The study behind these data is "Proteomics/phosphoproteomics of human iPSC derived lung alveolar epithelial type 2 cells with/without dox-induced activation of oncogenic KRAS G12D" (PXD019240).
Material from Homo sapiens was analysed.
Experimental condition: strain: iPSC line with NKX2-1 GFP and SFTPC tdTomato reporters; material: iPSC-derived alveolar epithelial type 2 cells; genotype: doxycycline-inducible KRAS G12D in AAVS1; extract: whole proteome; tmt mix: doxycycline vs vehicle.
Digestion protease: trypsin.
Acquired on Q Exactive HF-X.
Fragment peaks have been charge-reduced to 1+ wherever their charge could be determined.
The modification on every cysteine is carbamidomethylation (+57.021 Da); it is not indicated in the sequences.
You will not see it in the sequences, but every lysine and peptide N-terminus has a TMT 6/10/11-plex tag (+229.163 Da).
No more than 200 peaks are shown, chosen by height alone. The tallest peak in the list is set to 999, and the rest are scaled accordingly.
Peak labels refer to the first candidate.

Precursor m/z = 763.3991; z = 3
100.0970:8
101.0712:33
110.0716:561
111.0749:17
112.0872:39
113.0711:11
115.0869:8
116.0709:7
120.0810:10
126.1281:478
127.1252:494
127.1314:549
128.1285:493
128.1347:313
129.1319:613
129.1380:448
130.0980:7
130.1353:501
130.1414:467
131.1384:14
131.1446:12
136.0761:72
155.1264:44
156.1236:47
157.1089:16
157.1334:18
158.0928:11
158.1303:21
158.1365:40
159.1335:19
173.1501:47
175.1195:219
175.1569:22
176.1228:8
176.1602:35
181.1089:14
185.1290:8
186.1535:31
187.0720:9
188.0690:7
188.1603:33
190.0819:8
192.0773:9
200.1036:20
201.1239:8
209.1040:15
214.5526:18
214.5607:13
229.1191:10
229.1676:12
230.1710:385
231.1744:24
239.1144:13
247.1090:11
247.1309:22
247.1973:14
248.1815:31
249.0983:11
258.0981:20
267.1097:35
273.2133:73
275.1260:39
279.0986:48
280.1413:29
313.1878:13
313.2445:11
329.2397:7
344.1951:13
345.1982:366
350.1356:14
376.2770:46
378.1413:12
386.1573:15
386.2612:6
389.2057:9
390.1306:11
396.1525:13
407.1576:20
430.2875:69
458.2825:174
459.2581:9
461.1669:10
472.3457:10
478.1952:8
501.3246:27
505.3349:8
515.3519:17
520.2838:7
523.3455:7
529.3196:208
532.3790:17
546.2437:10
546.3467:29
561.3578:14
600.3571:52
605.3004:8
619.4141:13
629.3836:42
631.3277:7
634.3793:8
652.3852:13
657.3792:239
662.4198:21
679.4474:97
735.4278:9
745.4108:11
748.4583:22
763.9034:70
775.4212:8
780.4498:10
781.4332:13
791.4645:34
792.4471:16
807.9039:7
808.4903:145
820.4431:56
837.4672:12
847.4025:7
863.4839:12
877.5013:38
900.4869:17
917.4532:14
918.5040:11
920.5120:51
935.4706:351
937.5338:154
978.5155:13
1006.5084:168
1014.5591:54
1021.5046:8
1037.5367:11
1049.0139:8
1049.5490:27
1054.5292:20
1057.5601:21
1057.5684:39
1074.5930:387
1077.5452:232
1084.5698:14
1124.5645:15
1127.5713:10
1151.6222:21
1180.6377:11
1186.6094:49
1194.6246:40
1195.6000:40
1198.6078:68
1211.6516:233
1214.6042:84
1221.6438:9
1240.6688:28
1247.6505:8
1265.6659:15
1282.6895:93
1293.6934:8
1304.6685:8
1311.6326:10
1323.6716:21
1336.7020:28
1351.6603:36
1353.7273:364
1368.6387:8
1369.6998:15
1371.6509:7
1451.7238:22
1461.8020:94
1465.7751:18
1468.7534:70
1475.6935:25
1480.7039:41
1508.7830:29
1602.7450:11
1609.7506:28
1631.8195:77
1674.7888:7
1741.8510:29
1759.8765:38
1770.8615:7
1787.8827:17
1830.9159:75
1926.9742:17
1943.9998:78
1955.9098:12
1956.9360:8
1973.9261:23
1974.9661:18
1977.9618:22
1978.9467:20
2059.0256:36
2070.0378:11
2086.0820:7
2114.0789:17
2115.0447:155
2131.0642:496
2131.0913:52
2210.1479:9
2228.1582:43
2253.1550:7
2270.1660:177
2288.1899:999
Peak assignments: 175.1195 y1; 532.3790 y2; 679.4474 y3; 808.4903 y4; 937.5338 y5; 1074.5930 y6; 1211.6516 y7; 1282.6895 y8; 1353.7273 y9; 1468.7534 y10; 1631.8195 y11; 1759.8765 y12; 1830.9159 y13; 1943.9998 y14; 345.1982 b1; 458.2825 b2; 529.3196 b3; 657.3792 b4; 820.4431 b5; 935.4706 b6; 1006.5084 b7; 1077.5452 b8; 1214.6042 b9; 1351.6603 b10; 1480.7039 b11; 1609.7506 b12; 2114.0789 b14; 157.1089 y1-H2O; 158.0928 y1-NH3; 515.3519 y2-NH3; 662.4198 y3-NH3; 791.4645 y4-NH3; 920.5120 y5-NH3; 1057.5684 y6-NH3; 1194.6246 y7-NH3; 1265.6659 y8-NH3; 1336.7020 y9-NH3; 1451.7238 y10-NH3; 807.9039 y11-NH3^2+; 1926.9742 y14-NH3; 917.4532 b6-H2O; 430.2875 a2; 501.3246 a3; 629.3836 a4; 792.4471 a5; 978.5155 a7; 1049.5490 a8; 1186.6094 a9; 1323.6716 a10; 2086.0820 a14; 2288.1899 parent; 157.1334 LA-CO internal; 181.1089 AH-CO internal; 185.1290 LA internal; 187.0720 DA internal; 200.1036 AQ internal; 209.1040 AH internal; 239.1144 HE-CO internal; 247.1309 HH-CO internal; 249.0983 HE-H2O internal; 267.1097 HE internal; 275.1260 HH internal; 279.0986 YD internal; 280.1413 AAH internal; 313.1878 LAQ internal; 350.1356 YDA internal; 378.1413 HEE-H2O internal; 396.1525 HEE internal; 407.1576 QYD internal; 478.1952 AQYD internal; 505.3349 FK internal; 634.3793 EFK internal; 101.0712 imm(Q); 110.0716 imm(H); 112.0872 imm(R-NH3); 120.0810 imm(F); 136.0761 imm(Y); 230.1710 whole tag; 126.1281 reporter ion; 127.1252 reporter ion; 127.1314 reporter ion; 128.1285 reporter ion; 128.1347 reporter ion; 129.1319 reporter ion; 129.1380 reporter ion; 130.1353 reporter ion; 130.1414 reporter ion; 131.1384 reporter ion; 131.1446 reporter ion; 111.0749 imm(H) iso1; 176.1228 y1 iso1; 231.1744 whole tag iso1
Putative peptide: DLAQYDAAHHEEFKR (secure, 99%)
Modified residues: only the fixed ones
Precursor mass error: +0.2 ppm
Taxon: Homo sapiens
Neutral mass: 2287.175 Da